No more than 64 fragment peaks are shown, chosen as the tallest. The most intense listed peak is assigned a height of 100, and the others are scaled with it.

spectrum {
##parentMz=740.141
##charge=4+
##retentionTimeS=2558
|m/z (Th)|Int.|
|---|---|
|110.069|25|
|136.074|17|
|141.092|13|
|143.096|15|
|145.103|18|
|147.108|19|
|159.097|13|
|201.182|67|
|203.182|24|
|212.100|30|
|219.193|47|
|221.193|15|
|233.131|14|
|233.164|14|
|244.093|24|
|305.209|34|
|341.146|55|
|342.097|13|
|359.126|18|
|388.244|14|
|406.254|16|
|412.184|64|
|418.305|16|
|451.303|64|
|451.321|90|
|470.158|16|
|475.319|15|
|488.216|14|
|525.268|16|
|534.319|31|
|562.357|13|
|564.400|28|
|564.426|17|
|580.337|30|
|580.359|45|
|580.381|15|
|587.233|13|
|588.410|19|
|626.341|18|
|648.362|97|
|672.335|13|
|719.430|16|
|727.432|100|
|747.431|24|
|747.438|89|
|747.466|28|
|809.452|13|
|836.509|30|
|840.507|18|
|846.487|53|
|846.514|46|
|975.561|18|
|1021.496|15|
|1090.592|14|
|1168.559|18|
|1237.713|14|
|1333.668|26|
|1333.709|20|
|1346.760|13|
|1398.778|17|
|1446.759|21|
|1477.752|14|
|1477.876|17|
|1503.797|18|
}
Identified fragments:
y1: 451.321
y2: 580.359
y3: 727.432
y4: 840.507
y8^2: 626.341
y9: 1398.778
b1: 406.254
b2: 534.319
b3: 648.362
b4: 747.431
b5: 846.487
b9: 1333.668
b10: 1446.759
y2-H2O: 562.357
a4: 719.430
internal PNE: 341.146
internal PNEA: 412.184
internal FPNE: 488.216
internal PNEAI: 525.268
internal PNEAIF: 672.335
Top candidate: (itraq8)-TQNVVEDDQIIFPNEAIFEK(itraq8) [firm, 99%]
Theoretical neutral mass: 2956.5643 Da
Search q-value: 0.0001
Source protein: Pru domain-containing protein (Ahy_B03g064552, A0A444ZZT1)
Residues: 75-94
Precursor neutral mass: 2956.535 Da
Order not fixed by the main ion series: E6-Q9, P13-A16

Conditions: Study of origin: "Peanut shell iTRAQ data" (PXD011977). The sample was prepared from Arachis hypogaea. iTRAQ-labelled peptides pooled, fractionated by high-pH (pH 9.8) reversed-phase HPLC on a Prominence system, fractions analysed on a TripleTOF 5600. Recorded for this sample: run type: fraction series; material: shell; extract: high-pH reversed-phase peptide fraction; itraq channels: mixed treatment conditions. Digest: trypsin. Run on TripleTOF 5600.